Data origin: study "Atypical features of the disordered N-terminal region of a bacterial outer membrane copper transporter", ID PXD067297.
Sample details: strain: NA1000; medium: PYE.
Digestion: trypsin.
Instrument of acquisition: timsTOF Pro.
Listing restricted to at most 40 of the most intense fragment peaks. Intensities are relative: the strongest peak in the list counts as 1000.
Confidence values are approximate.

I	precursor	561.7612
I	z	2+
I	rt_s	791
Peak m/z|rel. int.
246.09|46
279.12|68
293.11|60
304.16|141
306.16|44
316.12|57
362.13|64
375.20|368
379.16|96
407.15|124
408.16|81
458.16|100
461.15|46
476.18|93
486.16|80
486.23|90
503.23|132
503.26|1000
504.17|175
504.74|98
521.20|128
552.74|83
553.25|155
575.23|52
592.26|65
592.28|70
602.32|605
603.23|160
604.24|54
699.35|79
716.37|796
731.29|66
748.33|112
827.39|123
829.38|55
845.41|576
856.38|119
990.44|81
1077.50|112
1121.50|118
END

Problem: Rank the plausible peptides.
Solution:
* GGYENVQAER	99%

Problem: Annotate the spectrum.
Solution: 293.11 -> internal YE, 304.16 -> y2, 375.20 -> y3, 379.16 -> a4, 407.15 -> b4, 486.23 -> y4-NH3, 503.26 -> y4, 504.17 -> b5-NH3, 504.74 -> y8^2+, 521.20 -> b5, 553.25 -> precursor-NH3^2+, 602.32 -> y5, 603.23 -> b6-NH3, 699.35 -> y6-NH3, 716.37 -> y6, 731.29 -> b7-NH3, 748.33 -> b7, 827.39 -> y7-H2O, 845.41 -> y7